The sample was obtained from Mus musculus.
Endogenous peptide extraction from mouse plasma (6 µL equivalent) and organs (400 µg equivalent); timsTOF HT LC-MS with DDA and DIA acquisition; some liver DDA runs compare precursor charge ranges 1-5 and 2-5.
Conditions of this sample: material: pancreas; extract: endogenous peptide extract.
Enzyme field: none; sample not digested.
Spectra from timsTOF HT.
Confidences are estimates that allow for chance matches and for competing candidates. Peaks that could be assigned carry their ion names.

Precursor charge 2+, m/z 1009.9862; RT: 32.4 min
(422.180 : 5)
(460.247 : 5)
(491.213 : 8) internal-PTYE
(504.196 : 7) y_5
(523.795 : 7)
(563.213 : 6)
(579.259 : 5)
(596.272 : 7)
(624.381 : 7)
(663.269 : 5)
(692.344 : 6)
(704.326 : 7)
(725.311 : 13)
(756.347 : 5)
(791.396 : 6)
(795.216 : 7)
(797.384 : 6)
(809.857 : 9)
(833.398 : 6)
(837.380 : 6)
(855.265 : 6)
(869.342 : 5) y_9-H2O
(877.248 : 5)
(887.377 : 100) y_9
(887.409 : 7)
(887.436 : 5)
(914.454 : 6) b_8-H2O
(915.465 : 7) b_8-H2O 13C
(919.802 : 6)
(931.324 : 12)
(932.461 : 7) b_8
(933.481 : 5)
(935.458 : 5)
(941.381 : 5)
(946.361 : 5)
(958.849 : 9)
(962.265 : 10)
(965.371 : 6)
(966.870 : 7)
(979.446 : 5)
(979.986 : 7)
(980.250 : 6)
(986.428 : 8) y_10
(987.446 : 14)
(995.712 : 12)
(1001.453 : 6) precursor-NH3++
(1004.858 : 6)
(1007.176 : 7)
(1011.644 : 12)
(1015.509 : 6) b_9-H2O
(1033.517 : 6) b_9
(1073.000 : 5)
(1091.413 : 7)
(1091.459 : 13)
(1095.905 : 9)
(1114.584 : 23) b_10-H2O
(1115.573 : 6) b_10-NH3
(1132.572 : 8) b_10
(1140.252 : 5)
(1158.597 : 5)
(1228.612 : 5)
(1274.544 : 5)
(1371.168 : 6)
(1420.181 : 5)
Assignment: SLPTYEQLTVPQTGPDEGS (0.60) or other (0.40)
Measured neutral mass: 2017.958 Da